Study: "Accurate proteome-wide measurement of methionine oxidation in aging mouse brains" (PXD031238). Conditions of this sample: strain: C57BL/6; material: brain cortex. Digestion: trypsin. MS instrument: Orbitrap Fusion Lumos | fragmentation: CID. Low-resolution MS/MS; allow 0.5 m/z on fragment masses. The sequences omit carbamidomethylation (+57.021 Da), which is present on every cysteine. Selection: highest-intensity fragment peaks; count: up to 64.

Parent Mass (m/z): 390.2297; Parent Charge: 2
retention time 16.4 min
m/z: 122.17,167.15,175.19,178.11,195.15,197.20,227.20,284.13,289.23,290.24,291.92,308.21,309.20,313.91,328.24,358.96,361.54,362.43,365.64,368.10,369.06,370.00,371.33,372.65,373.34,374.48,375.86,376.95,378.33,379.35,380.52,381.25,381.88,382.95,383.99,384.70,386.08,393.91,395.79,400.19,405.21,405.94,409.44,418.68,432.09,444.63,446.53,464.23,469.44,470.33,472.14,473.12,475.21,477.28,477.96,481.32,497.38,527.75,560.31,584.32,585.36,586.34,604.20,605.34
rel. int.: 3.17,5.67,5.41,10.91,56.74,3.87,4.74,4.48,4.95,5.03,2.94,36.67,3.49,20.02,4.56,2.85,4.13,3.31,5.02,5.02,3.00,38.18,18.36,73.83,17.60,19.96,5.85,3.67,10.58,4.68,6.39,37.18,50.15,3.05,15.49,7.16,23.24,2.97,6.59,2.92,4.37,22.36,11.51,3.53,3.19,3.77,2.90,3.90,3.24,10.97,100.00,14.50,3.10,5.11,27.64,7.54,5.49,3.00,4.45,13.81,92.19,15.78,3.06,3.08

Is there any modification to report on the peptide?
Negative.

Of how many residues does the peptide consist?
Peptide length = 7 residues.

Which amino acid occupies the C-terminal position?
R, that is, arginine.

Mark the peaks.
175.19 y1 +R, 371.33 y3 +PV, 472.14 y4 +T, 585.36 y5 +I, 195.15 b2 +GH, 308.21 b3 +I, 409.44 b4 +T, 605.34 b6 +PV, 290.24 b3-H2O, 167.15 a2, 381.25 precursor-H2O 2+, 473.12 y4 M+1, 586.34 y5 M+1

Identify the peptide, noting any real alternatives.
{"GHITPVR": "fairly confident, 95%"}